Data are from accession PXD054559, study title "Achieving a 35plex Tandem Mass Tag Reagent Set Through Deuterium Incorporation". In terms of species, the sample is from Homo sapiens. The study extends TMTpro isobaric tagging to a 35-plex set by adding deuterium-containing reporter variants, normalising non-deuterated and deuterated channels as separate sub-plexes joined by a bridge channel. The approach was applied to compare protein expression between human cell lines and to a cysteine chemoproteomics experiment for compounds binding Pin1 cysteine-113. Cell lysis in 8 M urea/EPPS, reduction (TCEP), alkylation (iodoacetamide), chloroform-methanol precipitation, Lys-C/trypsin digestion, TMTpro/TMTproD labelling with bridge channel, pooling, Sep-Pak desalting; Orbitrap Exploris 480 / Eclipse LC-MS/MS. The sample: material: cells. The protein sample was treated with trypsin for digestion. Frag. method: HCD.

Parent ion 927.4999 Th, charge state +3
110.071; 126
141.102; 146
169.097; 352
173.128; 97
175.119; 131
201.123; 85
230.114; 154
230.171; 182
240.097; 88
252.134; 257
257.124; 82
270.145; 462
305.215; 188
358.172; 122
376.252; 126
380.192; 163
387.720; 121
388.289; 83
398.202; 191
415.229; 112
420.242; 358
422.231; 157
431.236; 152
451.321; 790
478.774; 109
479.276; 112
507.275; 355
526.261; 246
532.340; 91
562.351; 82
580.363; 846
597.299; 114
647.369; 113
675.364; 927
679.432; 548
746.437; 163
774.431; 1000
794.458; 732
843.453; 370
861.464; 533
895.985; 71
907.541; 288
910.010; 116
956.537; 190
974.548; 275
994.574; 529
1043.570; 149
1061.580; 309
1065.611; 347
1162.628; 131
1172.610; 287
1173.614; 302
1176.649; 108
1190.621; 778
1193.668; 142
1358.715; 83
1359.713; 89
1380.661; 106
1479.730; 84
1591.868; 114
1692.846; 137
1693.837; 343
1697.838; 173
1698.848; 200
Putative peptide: (tmtpro)-DSPAVSLSEPATQQASLDVEK(tmtpro), 99%
Modified residues: a TMTpro tag on the N-terminus and a TMTpro tag on K21; Elemental formula: C107[13C]14H200N26[15N]4O43; Theoretical neutral mass: 2779.4737 Da; Share of listed intensity explained: 83%; Cleavages seen: 17 of 20; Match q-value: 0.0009; Source protein: Genetic suppressor element 1 (GSE1, Q14687); Position in protein: 912-932; Order not shown by the fragments: P3-A4, P10-A11, T12-Q13
Fragment annotation:
internal PA-CO: 141.102
internal PA: 169.097
internal SL-CO: 173.128
internal SL: 201.123
internal TQ: 230.114
internal PAT-H2O: 252.134
internal QQ: 257.124
internal PAT: 270.145
tag ion: 305.215
internal TQQ: 358.172
internal PATQ: 398.202
b1+: 420.242
y1+: 451.321
a2+: 479.276
b2+: 507.275
internal PATQQ: 526.261
y2-H2O+: 562.351
y2+: 580.363
internal PATQQA: 597.299
a4+: 647.369
b4+: 675.364
y3+: 679.432
a5+: 746.437
b5+: 774.431
y4+: 794.458
b6-H2O+: 843.453
b6+: 861.464
y5+: 907.541
b7-H2O+: 956.537
b7+: 974.548
y6+: 994.574
b8-H2O+: 1043.570
b8+: 1061.580
y7+: 1065.611
a9+: 1162.628
b9-H2O+: 1172.610
b9-H2O+ iso1: 1173.614
y8-NH3+: 1176.649
b9+: 1190.621
y8+: 1193.668
b11+: 1358.715
b11+ iso1: 1359.713
b14-NH3+: 1698.848